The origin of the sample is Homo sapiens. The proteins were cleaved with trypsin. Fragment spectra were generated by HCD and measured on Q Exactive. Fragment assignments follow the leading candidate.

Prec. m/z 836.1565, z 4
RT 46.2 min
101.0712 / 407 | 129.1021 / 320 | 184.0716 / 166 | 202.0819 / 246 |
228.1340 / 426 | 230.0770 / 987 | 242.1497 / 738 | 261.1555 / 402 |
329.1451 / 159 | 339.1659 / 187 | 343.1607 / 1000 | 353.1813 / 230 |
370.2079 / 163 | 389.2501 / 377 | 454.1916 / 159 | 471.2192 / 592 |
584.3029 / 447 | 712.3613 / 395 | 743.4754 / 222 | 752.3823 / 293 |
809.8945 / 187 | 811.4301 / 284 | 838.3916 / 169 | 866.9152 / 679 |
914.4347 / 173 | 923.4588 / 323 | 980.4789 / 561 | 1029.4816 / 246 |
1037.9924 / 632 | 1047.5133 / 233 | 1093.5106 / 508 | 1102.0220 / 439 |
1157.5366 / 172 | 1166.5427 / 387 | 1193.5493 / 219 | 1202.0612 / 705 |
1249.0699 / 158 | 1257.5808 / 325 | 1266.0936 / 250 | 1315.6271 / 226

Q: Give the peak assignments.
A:
261.1555	y2 +NK
389.2501	y3 +K
743.4754	y6 +QLI
752.3823	y12^2
809.8945	y13^2 +D
866.9152	y14^2 +N
923.4588	y15^2 +L
980.4789	y16^2 +N
1037.9924	y17^2 +D
1102.0220	y18^2 +Q
1166.5427	y19^2 +E
1202.0612	y20^2 +A
1266.0936	y21^2 +Q
1315.6271	y22^2 +V
230.0770	b2 +ND
343.1607	b3 +L
471.2192	b4 +Q
584.3029	b5 +L
712.3613	b6 +Q
811.4301	b7 +V
129.1021	y1-18
1029.4816	y17-17^2
1093.5106	y18-17^2
1157.5366	y19-18^2
1193.5493	y20-17^2
1257.5808	y21-17^2
454.1916	b4-17
202.0819	a2
228.1340	internal-QV
242.1497	internal-LQ
329.1451	internal-QAE
370.2079	internal-QLQ
101.0712	Q immonium

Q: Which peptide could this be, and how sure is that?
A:
1. NDLQLQVQAEQDNLNDAEERC[Carbamidomethyl]DQLIKNK (prob. 99%)

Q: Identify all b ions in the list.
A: b2, b3, b4, b5, b6 and b7.

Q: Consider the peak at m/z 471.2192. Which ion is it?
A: m/z 471.2192, ion b4, the first 4 residues (NDLQ), charge 1+.